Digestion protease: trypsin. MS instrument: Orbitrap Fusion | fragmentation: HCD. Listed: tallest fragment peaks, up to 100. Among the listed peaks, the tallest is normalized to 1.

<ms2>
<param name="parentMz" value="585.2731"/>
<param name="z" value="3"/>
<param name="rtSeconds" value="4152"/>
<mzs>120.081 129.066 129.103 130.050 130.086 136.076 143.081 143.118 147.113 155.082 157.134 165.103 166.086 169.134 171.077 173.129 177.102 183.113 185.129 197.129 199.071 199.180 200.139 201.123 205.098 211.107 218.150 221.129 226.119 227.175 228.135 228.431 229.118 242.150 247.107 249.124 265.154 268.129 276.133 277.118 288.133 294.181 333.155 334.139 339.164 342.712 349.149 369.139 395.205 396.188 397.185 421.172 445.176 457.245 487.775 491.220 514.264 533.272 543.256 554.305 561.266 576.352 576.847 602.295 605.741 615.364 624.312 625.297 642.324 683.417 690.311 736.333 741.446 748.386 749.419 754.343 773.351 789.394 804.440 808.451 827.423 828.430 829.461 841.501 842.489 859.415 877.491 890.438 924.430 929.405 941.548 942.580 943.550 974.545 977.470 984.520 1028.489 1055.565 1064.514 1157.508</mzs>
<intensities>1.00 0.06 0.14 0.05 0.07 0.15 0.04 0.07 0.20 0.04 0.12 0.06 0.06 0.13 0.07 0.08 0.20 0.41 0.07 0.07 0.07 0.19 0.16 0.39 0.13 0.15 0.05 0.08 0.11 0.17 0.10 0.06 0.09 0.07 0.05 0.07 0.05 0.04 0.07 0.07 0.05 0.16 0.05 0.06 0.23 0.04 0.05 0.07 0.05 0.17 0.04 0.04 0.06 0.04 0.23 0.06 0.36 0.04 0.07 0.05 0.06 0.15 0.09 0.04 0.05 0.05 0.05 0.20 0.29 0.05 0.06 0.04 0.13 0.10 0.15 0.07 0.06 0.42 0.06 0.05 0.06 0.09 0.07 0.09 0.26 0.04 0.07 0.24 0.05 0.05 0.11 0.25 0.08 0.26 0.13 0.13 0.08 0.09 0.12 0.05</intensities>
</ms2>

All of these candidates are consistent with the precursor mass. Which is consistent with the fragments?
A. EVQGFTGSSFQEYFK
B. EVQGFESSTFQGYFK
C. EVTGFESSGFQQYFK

Answer: B

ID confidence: confident, 99%
Matched peaks: 120.081 imm(F); 129.103 y1-H2O; 130.086 y1-NH3; 136.076 imm(Y); 147.113 y1; 177.102 internal GF-CO; 200.139 internal VQ-CO; 201.123 a2; 205.098 internal GF; 211.107 b2-H2O; 228.135 internal VQ; 229.118 b2; 249.124 y4-NH3++; 276.133 internal FQ; 277.118 internal FE; 294.181 y2; 333.155 internal QGF; 334.139 internal GFE; 339.164 b3-H2O; 349.149 internal QGY; 395.205 y6++; 396.188 b4-H2O; 421.172 internal GFES; 457.245 y3; 514.264 y4; 533.272 a5; 543.256 b5-H2O; 561.266 b5; 625.297 y5-NH3; 642.324 y5; 690.311 b6; 754.343 y13-H2O++; 789.394 y6; 890.438 y7; 977.470 y8; 1064.514 y9